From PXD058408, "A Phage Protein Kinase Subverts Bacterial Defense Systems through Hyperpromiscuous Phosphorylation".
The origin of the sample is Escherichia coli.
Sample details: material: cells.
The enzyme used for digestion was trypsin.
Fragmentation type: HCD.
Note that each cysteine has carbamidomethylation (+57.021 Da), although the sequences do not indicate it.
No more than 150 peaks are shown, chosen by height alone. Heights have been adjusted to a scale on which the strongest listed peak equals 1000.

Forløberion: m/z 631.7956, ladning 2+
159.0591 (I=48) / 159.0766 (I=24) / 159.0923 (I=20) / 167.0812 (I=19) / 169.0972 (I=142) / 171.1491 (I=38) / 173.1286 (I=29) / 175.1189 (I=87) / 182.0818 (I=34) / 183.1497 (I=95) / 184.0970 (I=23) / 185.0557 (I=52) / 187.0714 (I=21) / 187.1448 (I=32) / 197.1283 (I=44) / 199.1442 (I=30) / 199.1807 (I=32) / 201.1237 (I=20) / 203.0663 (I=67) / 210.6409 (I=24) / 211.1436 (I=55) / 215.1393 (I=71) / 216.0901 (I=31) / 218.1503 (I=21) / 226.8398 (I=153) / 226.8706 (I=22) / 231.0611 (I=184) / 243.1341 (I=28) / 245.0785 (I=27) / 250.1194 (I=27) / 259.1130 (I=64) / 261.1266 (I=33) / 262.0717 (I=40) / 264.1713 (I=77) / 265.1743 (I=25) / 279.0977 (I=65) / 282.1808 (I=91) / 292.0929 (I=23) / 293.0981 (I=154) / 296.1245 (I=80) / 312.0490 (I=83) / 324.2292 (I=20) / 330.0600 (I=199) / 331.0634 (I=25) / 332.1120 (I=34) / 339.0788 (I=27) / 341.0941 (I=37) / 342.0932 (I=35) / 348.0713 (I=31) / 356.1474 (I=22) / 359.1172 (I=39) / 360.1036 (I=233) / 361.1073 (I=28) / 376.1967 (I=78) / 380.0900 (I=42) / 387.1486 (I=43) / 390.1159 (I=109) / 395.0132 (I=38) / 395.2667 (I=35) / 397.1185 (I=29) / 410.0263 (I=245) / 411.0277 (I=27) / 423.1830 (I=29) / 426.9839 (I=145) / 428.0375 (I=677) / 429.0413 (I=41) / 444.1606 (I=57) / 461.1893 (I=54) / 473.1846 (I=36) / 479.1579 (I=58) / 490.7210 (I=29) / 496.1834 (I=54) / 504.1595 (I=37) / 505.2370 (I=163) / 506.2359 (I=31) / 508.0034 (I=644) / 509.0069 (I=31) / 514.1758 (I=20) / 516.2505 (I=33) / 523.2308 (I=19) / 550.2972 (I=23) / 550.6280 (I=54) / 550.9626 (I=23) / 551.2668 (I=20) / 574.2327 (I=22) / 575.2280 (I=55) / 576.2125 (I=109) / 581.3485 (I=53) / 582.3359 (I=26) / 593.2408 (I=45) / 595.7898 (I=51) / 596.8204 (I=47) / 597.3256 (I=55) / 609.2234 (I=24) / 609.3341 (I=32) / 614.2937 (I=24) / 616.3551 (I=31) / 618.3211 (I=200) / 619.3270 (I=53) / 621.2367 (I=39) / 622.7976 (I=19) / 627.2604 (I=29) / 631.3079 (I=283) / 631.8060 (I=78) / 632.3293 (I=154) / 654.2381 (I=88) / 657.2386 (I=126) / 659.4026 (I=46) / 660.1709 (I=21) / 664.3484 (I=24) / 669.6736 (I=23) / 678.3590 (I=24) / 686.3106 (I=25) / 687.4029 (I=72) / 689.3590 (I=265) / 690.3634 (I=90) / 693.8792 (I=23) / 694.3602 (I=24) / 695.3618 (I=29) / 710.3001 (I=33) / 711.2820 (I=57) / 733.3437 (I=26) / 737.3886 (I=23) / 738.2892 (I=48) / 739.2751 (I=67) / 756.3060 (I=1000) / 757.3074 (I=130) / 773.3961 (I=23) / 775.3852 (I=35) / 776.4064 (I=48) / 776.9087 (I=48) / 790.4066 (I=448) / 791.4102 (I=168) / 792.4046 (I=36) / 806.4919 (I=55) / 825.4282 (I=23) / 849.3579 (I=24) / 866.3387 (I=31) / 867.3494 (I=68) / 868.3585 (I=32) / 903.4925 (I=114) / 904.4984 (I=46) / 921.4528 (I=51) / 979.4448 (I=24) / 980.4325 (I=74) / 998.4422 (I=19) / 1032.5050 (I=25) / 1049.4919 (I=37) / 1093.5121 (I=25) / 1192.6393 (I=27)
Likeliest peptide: DDELTAIESNR
How sure: very high
Precursor mass error: -1.6 ppm
Intensity explained: 22%
Bonds covered: 8 of 10
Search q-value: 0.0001
Taxon: Escherichia coli
Stretches of unproven order: S9-N10
Matched peaks: y1 +R = 175.1189, y3 +SN = 376.1967, y4 +E = 505.2370, y5 +I = 618.3211, y6 +A = 689.3590, y7 +T = 790.4066, y8 +L = 903.4925, b2 +DD = 231.0611, b3 +E = 360.1036, b4 +L = 473.1846, b5 +T = 574.2327, b3-H2O = 342.0932, b6-H2O = 627.2604, a2 = 203.0663, a3 = 332.1120, parent-H2O^2 = 622.7976, b3+i = 361.1073, y4+i = 506.2359, y5+i = 619.3270, y6+i = 690.3634, y7+i = 791.4102, y8+i = 904.4984